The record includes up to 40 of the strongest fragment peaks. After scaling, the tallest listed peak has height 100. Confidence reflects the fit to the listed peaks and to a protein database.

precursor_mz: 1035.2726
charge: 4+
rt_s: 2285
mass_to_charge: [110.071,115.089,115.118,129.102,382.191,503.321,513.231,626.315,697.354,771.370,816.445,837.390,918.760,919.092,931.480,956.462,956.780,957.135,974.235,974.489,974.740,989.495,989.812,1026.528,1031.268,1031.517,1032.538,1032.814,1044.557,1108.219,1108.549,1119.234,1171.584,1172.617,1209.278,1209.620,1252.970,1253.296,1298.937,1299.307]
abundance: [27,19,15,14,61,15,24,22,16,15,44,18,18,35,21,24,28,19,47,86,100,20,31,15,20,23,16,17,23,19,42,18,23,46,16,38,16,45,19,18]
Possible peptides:
* MLHMLASHYVSRDMPAQAAEVYHDLVKLDPTDSVAVK 90%
Modified residues: none; Elemental formula: C182H289N49O55S3; Intensity explained: 72%; Bond coverage: 13 of 36; From protein: Tetratricopeptide repeat protein (Amuc_1443, B2UKZ2); Observed mass: 4137.061 Da
Ion assignments:
immonium H 110.071
y1-H2O 129.102
b3 382.191
y5 503.321
b4 513.231
b5 626.315
b6 697.354
b13++ 771.370
y8 816.445
b24+++ 918.760
b24+++ isotope 919.092
y9 931.480
b25+++ 956.462
y35++++ 974.235
y35++++ isotope 974.489
y35++++ 2nd isotope 974.740
b26+++ 989.495
y10 1044.557
b29+++ 1108.219
b29+++ isotope 1108.549
y32+++ 1171.584
y33+++ 1209.278
y33+++ isotope 1209.620
y34+++ 1252.970
y34+++ isotope 1253.296

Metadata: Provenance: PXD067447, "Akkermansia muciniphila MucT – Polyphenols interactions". The specimen is from Akkermansia muciniphila ATCC BAA-835. The protein sample was treated with trypsin for digestion. Peptides were fragmented with HCD and the spectra were recorded on Orbitrap Exploris 480.